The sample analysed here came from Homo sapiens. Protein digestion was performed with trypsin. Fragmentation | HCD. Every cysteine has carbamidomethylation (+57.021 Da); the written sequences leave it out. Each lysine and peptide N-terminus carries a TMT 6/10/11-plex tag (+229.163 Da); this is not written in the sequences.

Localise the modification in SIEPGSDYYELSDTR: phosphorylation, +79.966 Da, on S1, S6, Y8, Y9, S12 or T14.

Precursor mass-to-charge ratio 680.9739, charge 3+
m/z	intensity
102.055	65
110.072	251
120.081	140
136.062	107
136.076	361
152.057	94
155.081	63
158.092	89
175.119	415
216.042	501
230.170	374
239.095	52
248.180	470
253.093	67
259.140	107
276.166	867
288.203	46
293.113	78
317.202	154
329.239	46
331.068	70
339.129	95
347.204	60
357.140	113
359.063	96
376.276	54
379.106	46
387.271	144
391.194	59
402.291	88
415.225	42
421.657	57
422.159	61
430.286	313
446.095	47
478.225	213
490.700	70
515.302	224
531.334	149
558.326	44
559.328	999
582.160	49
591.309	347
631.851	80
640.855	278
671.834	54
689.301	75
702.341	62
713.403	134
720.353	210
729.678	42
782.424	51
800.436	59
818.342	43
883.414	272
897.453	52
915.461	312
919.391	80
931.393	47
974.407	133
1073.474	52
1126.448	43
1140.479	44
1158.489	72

When tested against y7 at 883.414 and b8 at 1158.489, the placement at Y8 holds and the placement at Y9 does not. Y8 accounts for b6 at 800.436, b7 at 915.461 and y8 at 1126.448, which S6 cannot do. The ions y4 at 478.225, y5 at 591.309 and y7 at 883.414 fit Y8 and not S12. Site = Y8; peptide = SIEPGSDY[+79.9663]YELSDTR.

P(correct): 99%
Fragment matches: b3 (559.33); y2 (276.17); imm. Y(ph) (216.04); y1 (175.12); intact tag (230.17); imm. Y (136.08); y5 (591.31); b2 (430.29); b7 (915.46); y7 (883.41); y4 (478.23); y6 (720.35); b1 (317.20); a3 (531.33); b5 (713.40); internal PGSD (357.14); y2-NH3 (259.14); internal DY[+79.9663] (359.06); y1-NH3 (158.09); a2 (402.29); internal YE (293.11); b8 (1158.49); internal DY[+79.9663]-CO (331.07); imm. E (102.06); internal PG (155.08); y6-H2O (702.34); b6 (800.44); y3 (391.19); b7-H2O (897.45); b6-H2O (782.42); internal SDY[+79.9663] (446.10); b8-H2O (1140.48); y8 (1126.45)